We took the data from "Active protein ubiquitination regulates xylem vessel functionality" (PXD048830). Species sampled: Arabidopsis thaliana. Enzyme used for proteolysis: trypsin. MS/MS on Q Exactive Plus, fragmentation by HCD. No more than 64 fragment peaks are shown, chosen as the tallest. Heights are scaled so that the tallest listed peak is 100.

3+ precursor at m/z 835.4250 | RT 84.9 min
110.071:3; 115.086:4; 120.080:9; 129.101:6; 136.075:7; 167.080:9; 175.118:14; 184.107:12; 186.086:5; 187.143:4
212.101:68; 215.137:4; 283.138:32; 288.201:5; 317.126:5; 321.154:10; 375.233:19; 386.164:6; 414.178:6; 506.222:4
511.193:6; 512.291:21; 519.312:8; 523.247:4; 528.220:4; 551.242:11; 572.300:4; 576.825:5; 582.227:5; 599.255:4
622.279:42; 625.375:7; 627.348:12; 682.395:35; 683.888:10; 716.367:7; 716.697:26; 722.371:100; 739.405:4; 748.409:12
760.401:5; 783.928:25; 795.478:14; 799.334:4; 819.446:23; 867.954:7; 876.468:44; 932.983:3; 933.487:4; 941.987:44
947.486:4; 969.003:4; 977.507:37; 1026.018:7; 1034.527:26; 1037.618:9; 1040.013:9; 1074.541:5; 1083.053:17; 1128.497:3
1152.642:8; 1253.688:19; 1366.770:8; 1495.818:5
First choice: [-17.0265]-QDLPNAMNAAEITDK[+114.0429]LGLHSLR
Reliability: very strong
PTMs: cyclisation to pyroglutamate on the N-terminus and a diglycine remnant of ubiquitin on K15 | Calculated mass: 2503.2489 Da | Mass error: +1.7 ppm | Intensity explained: 86% | Cleavages seen: 19 of 21 | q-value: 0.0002 | Precursor neutral mass: 2503.253 Da
Fragment matches:
110.071  Imm-H
175.118  y1
184.107  int. PN-28
186.086  int. NA
187.143  int. IT-28
212.101  int. PN
215.137  int. IT
283.138  int. PNA
288.201  y2
317.126  int. NAM
375.233  y3
386.164  int. NAAE
414.178  int. PNAM
512.291  y4
519.312  y8(2+)
523.247  a5
528.220  int. PNAMN
551.242  b5
572.300  int. ITDK[+114.0429]
576.825  y9(2+)
599.255  int. PNAMNA
622.279  b6
625.375  y5
627.348  y10(2+)
682.395  y6
683.888  y11(2+)
722.371  y19(3+)
739.405  y12-18(2+)
748.409  y12(2+)
783.928  y13(2+)
795.478  y7
819.446  y14(2+)
867.954  y15-17(2+)
876.468  y15(2+)
932.983  y16-18(2+)
933.487  y16-18(2+) iso1
941.987  y16(2+)
977.507  y17(2+)
1026.018  y18-17(2+)
1034.527  y18(2+)
1037.618  y8
1074.541  y19-17(2+)
1083.053  y19(2+)
1152.642  y9
1253.688  y10
1366.770  y11
1495.818  y12